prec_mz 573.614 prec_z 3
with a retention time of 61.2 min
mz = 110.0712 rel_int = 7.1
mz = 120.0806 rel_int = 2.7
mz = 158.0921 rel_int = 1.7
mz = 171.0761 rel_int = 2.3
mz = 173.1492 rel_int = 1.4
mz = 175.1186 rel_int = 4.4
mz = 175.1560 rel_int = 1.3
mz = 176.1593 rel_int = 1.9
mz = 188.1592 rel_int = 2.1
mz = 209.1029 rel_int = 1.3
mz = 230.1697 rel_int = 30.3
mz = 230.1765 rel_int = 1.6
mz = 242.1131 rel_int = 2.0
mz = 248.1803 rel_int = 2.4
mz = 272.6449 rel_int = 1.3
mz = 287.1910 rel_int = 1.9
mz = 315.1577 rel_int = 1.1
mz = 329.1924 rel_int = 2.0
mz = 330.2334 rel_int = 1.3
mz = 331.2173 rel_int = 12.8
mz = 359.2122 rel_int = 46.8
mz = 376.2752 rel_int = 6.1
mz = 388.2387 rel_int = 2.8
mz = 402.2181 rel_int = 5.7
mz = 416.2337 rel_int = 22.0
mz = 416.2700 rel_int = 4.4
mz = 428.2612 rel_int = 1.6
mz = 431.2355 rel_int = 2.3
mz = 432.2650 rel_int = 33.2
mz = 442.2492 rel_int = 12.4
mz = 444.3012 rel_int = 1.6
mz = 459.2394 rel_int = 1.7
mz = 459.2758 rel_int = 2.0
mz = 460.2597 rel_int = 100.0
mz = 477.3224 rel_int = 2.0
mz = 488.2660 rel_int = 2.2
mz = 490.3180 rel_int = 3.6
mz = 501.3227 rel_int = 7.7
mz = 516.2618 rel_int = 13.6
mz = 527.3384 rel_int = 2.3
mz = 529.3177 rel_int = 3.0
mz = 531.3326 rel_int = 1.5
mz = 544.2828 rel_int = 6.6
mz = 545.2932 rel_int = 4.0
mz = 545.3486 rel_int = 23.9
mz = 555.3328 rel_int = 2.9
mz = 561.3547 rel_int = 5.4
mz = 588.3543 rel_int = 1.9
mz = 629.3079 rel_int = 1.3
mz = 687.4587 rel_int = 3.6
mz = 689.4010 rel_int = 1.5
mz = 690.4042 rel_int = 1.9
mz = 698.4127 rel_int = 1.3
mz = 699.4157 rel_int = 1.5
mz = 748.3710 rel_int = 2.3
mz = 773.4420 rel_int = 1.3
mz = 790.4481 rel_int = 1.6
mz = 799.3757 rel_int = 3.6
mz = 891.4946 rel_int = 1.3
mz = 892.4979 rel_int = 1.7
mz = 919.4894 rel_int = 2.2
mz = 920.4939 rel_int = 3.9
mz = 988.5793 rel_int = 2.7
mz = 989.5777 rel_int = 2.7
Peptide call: (tmt)-GDGGP(ox)P(ox)GATGFP(ox)GAAGR
Confidence: low
Could also be: none found
Observed mass: 1717.820 Da
Annotation:
175.12: y1
431.24: y5
544.28: y6
272.64: y6^2
748.37: y8
287.19: b1
402.22: b2
459.24: b3
516.26: b4
629.31: b5
799.38: b7
158.09: y1-NH3
488.27: a4
120.08: imm. F
230.17: cleaved tag

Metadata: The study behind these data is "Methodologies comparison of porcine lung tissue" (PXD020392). Sampled organism(s): Sus scrofa domesticus. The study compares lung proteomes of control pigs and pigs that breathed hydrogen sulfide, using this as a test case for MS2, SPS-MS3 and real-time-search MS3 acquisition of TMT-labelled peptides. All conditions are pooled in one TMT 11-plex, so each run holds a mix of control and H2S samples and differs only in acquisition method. Sample details: material: lung tissue; tmt mix: control and hydrogen sulfide inhalation lung samples; fraction: fraction 4. Proteins were proteolysed with trypsin. Spectra were acquired by HCD fragmentation; the instrument was Orbitrap Fusion Lumos.